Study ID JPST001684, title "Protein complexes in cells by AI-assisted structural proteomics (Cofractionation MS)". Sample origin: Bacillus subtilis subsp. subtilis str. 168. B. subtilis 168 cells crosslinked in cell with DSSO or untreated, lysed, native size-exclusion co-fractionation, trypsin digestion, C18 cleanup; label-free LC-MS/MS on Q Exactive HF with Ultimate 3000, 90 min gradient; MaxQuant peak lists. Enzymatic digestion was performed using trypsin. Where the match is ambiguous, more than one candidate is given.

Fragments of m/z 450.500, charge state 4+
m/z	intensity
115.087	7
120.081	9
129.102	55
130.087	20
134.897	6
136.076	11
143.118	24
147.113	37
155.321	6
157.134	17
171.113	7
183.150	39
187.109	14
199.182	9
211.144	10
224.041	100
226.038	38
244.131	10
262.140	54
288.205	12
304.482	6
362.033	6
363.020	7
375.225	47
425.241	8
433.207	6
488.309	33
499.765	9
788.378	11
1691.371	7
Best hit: KDEETGKPLVDVILDK
Confidence: good, 90%
PTMs: none; Calculated mass: 1797.9724 Da; Order taken from the database: K1-D2, E3-K7, P8-L9, V10-V12
Labelled peaks:
  147.113 y1+
  262.140 y2+
  375.225 y3+
  488.309 y4+
  244.131 b2+
  788.378 b7+
  499.765 b9++
  129.102 y1-H2O+
  130.087 y1-NH3+
  425.241 int(PLVD)